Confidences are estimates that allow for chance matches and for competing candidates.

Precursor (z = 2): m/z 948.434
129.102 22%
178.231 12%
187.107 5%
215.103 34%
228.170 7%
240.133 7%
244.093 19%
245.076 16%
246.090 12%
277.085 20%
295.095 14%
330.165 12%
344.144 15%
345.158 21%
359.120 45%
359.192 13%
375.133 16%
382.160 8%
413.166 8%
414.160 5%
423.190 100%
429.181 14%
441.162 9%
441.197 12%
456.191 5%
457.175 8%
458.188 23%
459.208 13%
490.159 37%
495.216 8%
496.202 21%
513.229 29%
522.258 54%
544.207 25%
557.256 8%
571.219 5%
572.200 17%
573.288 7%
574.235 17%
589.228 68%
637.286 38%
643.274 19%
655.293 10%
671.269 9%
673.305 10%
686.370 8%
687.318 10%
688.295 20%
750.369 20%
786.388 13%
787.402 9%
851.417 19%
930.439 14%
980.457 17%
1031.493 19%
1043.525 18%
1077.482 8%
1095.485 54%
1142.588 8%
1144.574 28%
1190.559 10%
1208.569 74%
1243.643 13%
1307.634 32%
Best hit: VDENMVIDETLDVKEM(+15.99) 0.99
Modified residues: oxidation on M16; Elemental formula: C78H130N18O32S2; Matched intensity: 75%; Protein's organism: Homo sapiens; Observed mass: 1894.853 Da; Cleavage: one end was not made by the enzyme; Residues whose order the peaks leave open: V1-D2, E15-M16
Explained peaks:
a_2: 187.107
b_2: 215.103
VK internal: 228.170
EN internal: 244.093
DE internal: 245.076
NM internal: 246.090
y_2-H2O: 277.085
y_2: 295.095
TLD internal: 330.165
b_3: 344.144
NMV internal: 345.158
DEN internal: 359.120
y_3-CH4SO: 359.192
ENM internal: 375.133
y_3: 423.190
b_4-NH3: 441.162
b_4: 458.188
IDET internal: 459.208
DENM internal: 490.159
y_4: 522.258
b_5-H2O: 571.219
b_5-NH3: 572.200
y_5-CH4SO: 573.288
b_5: 589.228
y_5: 637.286
b_6-NH3: 671.269
y_6-CH4SO: 686.370
b_6: 688.295
y_6: 750.369
y_7: 851.417
y_8: 980.457
y_9-CH4SO: 1031.493
y_9-H2O: 1077.482
y_9: 1095.485
y_10-CH4SO: 1144.574
y_10-H2O: 1190.559
y_10: 1208.569
y_11-CH4SO: 1243.643
y_11: 1307.634

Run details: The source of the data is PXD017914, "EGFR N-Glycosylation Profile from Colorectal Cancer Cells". Derived from Homo sapiens. Recorded for this sample: material: EGFR immunoprecipitate from colorectal cancer cells (in-gel digest); extract: EGFR immunoprecipitation, ~170 kDa gel band. The enzyme used for digestion was trypsin. The spectra come from Orbitrap Fusion, and fragmentation was by HCD.